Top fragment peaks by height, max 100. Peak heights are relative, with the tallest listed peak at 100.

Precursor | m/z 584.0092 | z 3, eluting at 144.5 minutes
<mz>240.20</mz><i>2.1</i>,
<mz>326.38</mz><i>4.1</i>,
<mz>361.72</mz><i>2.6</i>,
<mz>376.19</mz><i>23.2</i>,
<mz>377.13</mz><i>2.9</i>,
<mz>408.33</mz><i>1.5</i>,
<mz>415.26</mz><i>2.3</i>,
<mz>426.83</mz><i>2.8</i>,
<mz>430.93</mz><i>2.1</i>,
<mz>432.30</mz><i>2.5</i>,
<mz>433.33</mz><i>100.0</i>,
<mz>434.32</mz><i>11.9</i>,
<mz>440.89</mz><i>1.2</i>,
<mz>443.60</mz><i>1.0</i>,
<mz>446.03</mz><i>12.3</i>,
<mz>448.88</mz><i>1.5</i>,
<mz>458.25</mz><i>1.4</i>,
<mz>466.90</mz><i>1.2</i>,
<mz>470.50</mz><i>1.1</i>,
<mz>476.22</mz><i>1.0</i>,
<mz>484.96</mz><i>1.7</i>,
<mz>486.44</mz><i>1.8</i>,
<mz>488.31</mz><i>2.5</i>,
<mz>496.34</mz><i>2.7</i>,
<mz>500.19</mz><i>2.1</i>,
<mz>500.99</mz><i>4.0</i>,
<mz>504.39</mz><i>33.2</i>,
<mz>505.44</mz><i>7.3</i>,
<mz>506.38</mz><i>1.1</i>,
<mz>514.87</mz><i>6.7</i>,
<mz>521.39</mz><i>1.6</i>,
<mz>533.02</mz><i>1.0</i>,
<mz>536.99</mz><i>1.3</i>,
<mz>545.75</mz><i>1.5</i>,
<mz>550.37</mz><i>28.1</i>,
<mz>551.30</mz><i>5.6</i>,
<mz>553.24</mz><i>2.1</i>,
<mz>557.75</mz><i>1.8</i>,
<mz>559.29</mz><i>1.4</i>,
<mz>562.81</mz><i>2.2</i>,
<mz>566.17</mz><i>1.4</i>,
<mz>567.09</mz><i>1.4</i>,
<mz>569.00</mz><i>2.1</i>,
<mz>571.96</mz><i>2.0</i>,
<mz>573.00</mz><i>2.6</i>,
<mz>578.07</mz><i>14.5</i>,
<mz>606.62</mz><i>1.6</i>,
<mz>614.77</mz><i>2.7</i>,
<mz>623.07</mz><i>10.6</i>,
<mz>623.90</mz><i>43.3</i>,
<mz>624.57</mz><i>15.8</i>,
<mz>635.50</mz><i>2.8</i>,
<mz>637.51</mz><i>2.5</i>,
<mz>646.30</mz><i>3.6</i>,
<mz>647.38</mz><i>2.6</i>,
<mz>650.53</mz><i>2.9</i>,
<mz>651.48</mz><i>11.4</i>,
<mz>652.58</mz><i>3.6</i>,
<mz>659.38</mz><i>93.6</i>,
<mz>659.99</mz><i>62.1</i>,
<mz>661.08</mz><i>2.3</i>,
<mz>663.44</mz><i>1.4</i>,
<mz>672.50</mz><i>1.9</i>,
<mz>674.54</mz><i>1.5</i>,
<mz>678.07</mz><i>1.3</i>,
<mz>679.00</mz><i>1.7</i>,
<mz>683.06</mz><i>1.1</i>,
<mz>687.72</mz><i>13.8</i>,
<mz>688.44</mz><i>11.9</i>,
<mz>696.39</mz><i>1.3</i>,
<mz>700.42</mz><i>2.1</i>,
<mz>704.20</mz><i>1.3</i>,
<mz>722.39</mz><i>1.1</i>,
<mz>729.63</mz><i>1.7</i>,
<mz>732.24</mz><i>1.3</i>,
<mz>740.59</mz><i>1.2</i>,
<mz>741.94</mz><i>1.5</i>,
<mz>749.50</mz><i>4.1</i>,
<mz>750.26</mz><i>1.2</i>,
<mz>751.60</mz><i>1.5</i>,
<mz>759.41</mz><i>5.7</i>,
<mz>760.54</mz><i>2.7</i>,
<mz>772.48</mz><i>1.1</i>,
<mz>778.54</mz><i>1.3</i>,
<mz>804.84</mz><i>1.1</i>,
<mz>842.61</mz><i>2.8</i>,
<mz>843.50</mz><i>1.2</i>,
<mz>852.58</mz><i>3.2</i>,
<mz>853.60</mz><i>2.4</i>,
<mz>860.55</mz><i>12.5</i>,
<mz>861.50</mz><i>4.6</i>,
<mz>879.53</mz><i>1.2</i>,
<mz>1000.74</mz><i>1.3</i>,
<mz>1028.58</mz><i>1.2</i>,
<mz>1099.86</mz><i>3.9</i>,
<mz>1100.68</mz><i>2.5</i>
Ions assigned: 326.38 [y4^2], 361.72 [y5^2], 376.19 [y1], 377.13 [y1 13C], 433.33 [y2], 434.32 [y2 13C], 446.03 [y7^2], 496.34 [y8^2], 504.39 [y3], 505.44 [y3 13C], 514.87 [b7^2], 550.37 [b8^2], 578.07 [precursor-18^3], 623.90 [b9^2], 651.48 [y4], 652.58 [y4 13C], 659.38 [b10^2], 687.72 [b11^2], 759.41 [b4], 760.54 [b4 13C], 842.61 [b5-18], 843.50 [b5-18 13C], 860.55 [b5], 861.50 [b5 13C]
Peptide call: (+229.16)-MWVLTPAAFAGK(+229.16) - 99%
Modified residues: a TMT 6/10/11-plex tag on the N-terminus and a TMT 6/10/11-plex tag on K12 | Formula: C78[13C]8H134N16[15N]2O18S | Calculated mass: 1749.0053 Da | Backbone bonds with an ion: 7 of 11 | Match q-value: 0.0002 | Organism: Homo sapiens | Order not shown by the fragments: M1-L4, P6-A7

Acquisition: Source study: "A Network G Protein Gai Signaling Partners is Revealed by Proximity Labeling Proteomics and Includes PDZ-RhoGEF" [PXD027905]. The sample under study is from Homo sapiens. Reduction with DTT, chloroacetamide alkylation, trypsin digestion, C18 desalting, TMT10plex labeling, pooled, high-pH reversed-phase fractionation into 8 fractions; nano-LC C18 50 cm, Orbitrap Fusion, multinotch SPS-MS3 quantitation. Proteolysis was carried out with trypsin. MS2 spectra: CID, acquired on Orbitrap Fusion. Fragments were measured at unit resolution, so match them within 0.5 m/z.